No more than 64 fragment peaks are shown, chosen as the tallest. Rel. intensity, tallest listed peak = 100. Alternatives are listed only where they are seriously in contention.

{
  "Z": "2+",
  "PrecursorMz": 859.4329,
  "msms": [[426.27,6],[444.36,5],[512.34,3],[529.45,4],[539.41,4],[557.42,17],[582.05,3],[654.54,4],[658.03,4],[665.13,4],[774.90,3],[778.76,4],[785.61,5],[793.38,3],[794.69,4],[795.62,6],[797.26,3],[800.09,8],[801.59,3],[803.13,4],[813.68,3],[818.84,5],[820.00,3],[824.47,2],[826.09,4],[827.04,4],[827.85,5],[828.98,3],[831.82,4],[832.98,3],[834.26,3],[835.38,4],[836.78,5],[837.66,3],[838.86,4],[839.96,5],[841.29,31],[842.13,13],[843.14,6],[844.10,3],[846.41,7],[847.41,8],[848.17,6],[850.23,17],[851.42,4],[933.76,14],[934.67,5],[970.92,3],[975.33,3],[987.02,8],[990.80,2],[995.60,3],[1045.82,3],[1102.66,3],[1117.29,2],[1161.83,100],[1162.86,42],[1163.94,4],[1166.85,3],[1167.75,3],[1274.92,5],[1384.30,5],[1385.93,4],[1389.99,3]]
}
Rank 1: ISGADIPMPYAANLER
Chance of being right: 0.99
Other possibilities: none found
Modifications: none
Chemical formula: C75H120N20O24S
Calculated mass: 1716.8505 Da
Error: +0.4 ppm
Share of listed intensity explained: 52%
Backbone bonds with an ion: 7 of 15
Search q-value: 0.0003
Order not shown by the fragments: I1-A4, A11-R16
Assigned peaks: 426.27 b5-H2O, 444.36 b5, 529.45 a6, 539.41 b6-H2O, 557.42 b6, 654.54 b7, 785.61 b8, 836.78 y7, 837.66 y7 M+1, 850.23 prec-H2O²⁺, 933.76 y8, 934.67 y8 M+1, 1045.82 b10, 1161.83 y10, 1162.86 y10 M+1, 1274.92 y11, 1389.99 y12

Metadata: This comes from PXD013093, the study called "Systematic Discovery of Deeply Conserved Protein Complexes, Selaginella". The sample was sourced from Selaginella moellendorffii. The sample: run type: fraction series; material: green tissue; extract: native protein extract, size exclusion chromatography; fraction: SEC fraction 06. Peptides were produced with trypsin as the protease. Mass spectrometer used: Orbitrap Fusion Lumos. MS2 resolution: low (0.5 m/z tolerance).